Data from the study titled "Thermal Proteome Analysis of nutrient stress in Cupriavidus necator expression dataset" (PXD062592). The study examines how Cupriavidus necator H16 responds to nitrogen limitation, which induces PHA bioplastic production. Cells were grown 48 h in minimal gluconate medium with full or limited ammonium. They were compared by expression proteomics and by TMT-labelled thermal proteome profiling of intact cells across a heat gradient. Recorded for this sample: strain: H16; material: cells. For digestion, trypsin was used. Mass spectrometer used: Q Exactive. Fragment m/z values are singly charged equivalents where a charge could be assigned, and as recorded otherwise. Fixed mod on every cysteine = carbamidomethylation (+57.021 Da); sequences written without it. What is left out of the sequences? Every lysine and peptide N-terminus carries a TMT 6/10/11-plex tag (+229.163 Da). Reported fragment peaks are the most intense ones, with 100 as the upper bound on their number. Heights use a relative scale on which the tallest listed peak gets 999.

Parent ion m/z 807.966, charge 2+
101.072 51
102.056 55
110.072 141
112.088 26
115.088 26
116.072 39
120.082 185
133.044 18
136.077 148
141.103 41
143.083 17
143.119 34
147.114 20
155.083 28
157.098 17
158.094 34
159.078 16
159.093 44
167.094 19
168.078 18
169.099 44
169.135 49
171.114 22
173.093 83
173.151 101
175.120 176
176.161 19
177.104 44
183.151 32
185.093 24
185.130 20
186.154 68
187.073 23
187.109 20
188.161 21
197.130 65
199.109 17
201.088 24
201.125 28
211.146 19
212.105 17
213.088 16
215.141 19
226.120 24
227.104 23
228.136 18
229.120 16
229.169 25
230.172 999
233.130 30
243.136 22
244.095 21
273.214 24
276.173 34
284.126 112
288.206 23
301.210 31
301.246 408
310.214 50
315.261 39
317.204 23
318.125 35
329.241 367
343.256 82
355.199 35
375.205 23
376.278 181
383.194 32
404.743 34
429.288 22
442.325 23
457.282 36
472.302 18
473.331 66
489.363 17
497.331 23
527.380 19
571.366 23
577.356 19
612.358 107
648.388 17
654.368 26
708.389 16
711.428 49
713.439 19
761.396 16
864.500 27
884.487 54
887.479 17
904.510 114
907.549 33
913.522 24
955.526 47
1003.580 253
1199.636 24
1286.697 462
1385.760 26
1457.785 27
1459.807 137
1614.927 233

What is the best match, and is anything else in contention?
VPADVPVLFLCR, probability 0.99

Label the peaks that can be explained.
tag ion (230.17), y11 (1286.70), a1 (301.25), b1 (329.24), y8 (1003.58), precursor (1614.93), imm. F (120.08), y1 (175.12), y7 (904.51), internal PAD (284.13), b4 (612.36), internal PVL (310.21), b5 (711.43), internal PVLF (457.28), y2-NH3 (318.13), y1-NH3 (158.09), b7 (907.55), internal PADV (383.19), imm. R-NH3 (112.09), b3 (497.33), imm. C(cam) (133.04), y7-NH3 (887.48), y5 (708.39)